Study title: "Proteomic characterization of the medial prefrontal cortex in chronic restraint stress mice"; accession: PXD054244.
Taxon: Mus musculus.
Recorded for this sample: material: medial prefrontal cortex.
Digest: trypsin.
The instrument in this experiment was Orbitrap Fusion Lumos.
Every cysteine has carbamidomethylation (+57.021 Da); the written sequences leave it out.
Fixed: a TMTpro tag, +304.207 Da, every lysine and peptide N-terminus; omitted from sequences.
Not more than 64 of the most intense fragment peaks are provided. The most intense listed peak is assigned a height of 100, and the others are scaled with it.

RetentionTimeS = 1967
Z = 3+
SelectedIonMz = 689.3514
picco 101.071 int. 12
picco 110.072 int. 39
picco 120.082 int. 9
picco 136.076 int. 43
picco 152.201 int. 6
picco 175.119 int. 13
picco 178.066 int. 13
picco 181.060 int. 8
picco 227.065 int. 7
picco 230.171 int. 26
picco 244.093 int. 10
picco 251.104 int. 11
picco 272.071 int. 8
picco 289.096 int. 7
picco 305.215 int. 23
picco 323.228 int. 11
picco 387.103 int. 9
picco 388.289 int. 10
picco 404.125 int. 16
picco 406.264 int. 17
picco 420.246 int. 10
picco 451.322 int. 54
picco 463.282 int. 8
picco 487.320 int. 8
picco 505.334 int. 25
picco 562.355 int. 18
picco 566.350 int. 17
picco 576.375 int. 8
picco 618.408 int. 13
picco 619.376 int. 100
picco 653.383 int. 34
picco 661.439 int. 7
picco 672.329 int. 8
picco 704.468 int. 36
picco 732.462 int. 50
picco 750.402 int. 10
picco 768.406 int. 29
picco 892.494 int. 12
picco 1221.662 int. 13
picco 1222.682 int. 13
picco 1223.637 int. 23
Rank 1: TVGGICQDYDSDK (0.99)
Calculated monoisotopic mass: 2065.0283 Da
Precursor mass error: +2.0 ppm
Cleavages seen: 10 of 12
Protein: Copine-6 (Cpne6, Q9Z140)
Measured neutral mass: 2065.032 Da
Stretches of unproven order: Q7-Y9
Explained peaks:
m/z 451.32: y1
m/z 566.35: y2
m/z 653.38: y3
m/z 768.41: y4
m/z 406.26: b1
m/z 505.33: b2
m/z 562.36: b3
m/z 619.38: b4
m/z 732.46: b5
m/z 892.49: b6
m/z 750.40: y4-H2O
m/z 487.32: b2-H2O
m/z 704.47: a5
m/z 244.09: internal QD
m/z 289.10: internal CQ
m/z 404.13: internal CQD
m/z 101.07: imm. Q
m/z 136.08: imm. Y
m/z 305.22: whole tag